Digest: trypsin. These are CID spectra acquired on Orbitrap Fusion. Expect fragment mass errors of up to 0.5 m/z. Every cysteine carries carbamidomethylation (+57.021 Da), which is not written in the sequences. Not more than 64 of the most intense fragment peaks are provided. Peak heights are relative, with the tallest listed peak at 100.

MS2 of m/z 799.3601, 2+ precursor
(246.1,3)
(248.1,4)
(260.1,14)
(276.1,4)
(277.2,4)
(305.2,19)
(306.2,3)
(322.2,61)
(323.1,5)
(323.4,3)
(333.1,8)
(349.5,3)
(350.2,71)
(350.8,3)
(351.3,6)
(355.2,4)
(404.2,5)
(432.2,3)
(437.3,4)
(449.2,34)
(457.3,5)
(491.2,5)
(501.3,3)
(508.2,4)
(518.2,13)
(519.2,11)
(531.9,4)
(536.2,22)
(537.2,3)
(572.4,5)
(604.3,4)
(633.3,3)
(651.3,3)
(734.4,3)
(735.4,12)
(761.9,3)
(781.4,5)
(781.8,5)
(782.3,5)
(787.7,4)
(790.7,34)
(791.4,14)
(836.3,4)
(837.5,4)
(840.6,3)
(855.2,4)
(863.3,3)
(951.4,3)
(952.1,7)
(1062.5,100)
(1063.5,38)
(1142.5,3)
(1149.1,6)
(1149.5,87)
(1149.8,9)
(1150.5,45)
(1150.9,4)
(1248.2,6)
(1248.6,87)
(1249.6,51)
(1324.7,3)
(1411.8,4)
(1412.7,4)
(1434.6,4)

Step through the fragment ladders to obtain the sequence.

A precursor at m/z 799.3601 with charge 2+ means a neutral mass of 1596.706 Da.

y fragments, read from the C-terminus, starting with one water and one proton (19.018):
y? 457.3: +438.3 = an unresolved gap
y? 572.4: +115.1 = D
y? 735.4: +163.0 = Y
y? 836.3: +100.9 = T
y? 1062.5: +226.2 = a gap that may be E + P, or L/I + L/I (this step gives no order)
y? 1149.5: +87.0 = S
y? 1248.6: +99.1 = V
y? 1411.8: +163.2 = Y
Last y ion to MH+: 185.9 = W

Take a proton (1.007) as the start and read the b series from the N-terminus:
b2 350.2: +349.2 = a gap that may be W + Y (this step gives no order)
b3 449.2: +99.0 = V
b4 536.2: +87.0 = S
b5 633.3: +97.1 = P
b7 863.3: +230.0 = a gap that may be D + D, or E + T, or M + V (this step gives no order)

The complement of y 836.3 lies 129.1 from b 633.3: E

Sequence with mass gaps: WYVSPETYD(438.3 Da).

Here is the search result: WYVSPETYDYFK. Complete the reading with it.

438.3 = YFK (calculated 438.227)
Total: 1596.714 Da calculated, 1596.706 Da from the precursor.

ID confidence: 99%
Assigned peaks: y2-18 (276.1), y2-17 (277.2), a2 (322.2), b2-17 (333.1), b2 (350.2), b3 (449.2), y3 (457.3), a4 (508.2), b4-18 (518.2), y8^2+ (531.9), b4 (536.2), b4 iso1 (537.2), y4 (572.4), b5 (633.3), a6 (734.4), y5 (735.4), parent-18^2+ (790.7), y6 (836.3), b7 (863.3), y8 (1062.5), y8 iso1 (1063.5), y9 (1149.5), y10 (1248.6), y10 iso1 (1249.6), y11 (1411.8), y11 iso1 (1412.7)